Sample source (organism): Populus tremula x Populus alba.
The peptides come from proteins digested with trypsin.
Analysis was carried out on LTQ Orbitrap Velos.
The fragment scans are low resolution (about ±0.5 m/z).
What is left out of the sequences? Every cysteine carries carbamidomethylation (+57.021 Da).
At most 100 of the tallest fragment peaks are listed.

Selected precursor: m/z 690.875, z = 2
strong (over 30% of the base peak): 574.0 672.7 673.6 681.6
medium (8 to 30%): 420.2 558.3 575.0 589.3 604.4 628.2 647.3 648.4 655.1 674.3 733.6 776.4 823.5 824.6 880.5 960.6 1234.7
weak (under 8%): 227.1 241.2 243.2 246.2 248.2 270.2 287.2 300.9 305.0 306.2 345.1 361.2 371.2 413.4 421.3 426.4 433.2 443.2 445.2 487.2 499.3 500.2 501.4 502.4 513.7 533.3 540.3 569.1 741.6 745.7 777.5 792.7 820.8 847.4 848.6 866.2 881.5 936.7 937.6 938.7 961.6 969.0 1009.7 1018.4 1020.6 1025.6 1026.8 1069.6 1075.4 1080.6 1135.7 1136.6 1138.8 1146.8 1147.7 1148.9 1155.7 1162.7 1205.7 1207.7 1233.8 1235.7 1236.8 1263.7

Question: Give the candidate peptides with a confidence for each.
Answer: FSPLLFSEVDVK [0.95]

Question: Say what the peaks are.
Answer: y2 246.2 | y3 361.2 | y4-NH3 443.2 | b4 445.2 | b5-H2O 540.3 | b5 558.3 | y10++ 574.0 | y5 589.3 | precursor-H2O++ 681.6 | y7 823.5 | y7 isotope 824.6 | b9 1020.6 | y10 1146.8 | y10 isotope 1147.7 | y11 1233.8 | b11 1234.7 | b11 isotope 1235.7